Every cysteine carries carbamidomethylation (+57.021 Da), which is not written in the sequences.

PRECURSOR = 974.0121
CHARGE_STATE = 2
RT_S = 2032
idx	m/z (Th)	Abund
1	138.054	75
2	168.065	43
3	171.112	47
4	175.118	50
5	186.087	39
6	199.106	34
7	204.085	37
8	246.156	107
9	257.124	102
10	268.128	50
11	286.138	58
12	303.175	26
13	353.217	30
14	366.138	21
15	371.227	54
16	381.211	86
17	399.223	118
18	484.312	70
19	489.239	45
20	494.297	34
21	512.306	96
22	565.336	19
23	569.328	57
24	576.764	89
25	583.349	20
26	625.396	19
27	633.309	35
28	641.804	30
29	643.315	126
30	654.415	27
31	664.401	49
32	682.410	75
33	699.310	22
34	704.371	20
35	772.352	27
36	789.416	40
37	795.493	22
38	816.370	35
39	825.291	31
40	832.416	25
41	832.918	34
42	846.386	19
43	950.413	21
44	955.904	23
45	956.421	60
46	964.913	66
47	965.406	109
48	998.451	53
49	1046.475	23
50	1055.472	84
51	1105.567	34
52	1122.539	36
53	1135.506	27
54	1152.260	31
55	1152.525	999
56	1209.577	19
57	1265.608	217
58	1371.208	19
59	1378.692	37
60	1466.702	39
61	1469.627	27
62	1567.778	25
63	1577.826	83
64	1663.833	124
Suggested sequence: VAIPTSILPGPEEPGGEQR - 99%
PTMs: none | Molecular formula: C85H139N23O29 | Monoisotopic mass: 1946.0109 Da | Intensity explained: 63% | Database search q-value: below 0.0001 | Protein match: Nestin (NES, A0A8P0SL16) | Location: 495-513 | Precursor neutral mass: 1946.010 Da
Ion assignments: b2 = 171.112; y1 = 175.118; int PT = 199.106; int PTS-H2O = 268.128; int PTS = 286.138; y2 = 303.175; int IPTS = 399.223; y4 = 489.239; int PTSIL = 512.306; b6 = 569.328; y11²⁺ = 576.764; y12²⁺ = 633.309; y6 = 643.315; a7 = 654.415; b7-H2O = 664.401; b7 = 682.410; y7 = 772.352; b8 = 795.493; y16²⁺ = 832.416; y16²⁺ iso1 = 832.918; y9 = 998.451; y10 = 1055.472; y11-NH3 = 1135.506; y11 = 1152.525; y12 = 1265.608; y13 = 1378.692; y16 = 1663.833

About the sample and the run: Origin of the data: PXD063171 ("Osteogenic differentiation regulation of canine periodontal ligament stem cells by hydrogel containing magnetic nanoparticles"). This one is from Canis lupus lupus. The study tests whether an injectable silk fibroin hydrogel containing magnetic nanohydroxyapatite and/or osteogenic growth peptide promotes osteogenic differentiation of canine periodontal ligament stem cells. Proteomics of cells cultured with the different hydrogel formulations was used to identify the signalling pathways involved. Proteins extracted in urea/TEAB with protease inhibitor (EasyPep kit), reduced with TCEP, alkylated with iodoacetamide, digested 3 h, cleaned up, dried and resuspended in 0.1% formic acid; analysed on a Q Exactive. Peptides were generated by digestion with trypsin. Note that the instrument was Q Exactive.